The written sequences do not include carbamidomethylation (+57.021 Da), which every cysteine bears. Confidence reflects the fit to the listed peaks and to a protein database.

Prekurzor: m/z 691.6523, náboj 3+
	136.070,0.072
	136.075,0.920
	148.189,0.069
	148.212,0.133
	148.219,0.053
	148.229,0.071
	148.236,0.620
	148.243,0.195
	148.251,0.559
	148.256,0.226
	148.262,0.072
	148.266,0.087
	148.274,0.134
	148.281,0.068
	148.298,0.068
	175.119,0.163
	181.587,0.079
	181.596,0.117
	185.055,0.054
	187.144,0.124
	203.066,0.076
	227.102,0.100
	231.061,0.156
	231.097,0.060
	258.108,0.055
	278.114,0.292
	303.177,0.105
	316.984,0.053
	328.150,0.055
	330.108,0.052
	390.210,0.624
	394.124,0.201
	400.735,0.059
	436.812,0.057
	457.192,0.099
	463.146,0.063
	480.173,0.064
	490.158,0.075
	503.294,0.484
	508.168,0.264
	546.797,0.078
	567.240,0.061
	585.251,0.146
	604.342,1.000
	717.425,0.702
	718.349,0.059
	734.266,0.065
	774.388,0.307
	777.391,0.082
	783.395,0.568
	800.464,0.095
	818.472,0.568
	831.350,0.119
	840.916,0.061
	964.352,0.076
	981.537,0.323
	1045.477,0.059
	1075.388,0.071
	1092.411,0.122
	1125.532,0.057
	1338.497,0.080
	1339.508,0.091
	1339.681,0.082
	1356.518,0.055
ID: DDYNPETEQYTLTISQR, 99%
PTMs: none
Elemental formula: C88H133N23O35
Monoisotopic mass: 2071.9334 Da
Intensity explained: 68%
Cleavages seen: 13 of 16
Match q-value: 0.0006
Order not shown by the fragments: P5-E6, T7-E8
Matched peaks: 136.075 [imm Y], 175.119 [y1], 203.066 [a2], 227.102 [int. PE], 231.061 [b2], 231.097 [int. ET], 258.108 [int. EQ], 278.114 [int. YN], 303.177 [y2], 328.150 [int. PET], 390.210 [y3], 394.124 [b3], 400.735 [y7-H2O++], 457.192 [int. PETE], 480.173 [a4], 490.158 [b4-H2O], 503.294 [y4], 508.168 [b4], 585.251 [int. PETEQ], 604.342 [y5], 717.425 [y6], 734.266 [b6], 774.388 [y13-H2O++], 783.395 [y13++], 800.464 [y7-H2O], 818.472 [y7], 964.352 [b8], 981.537 [y8], 1075.388 [b9-NH3], 1092.411 [b9], 1339.681 [y11], 1356.518 [b11]

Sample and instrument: Peptides were produced with trypsin as the protease. The spectra were recorded on Orbitrap Eclipse.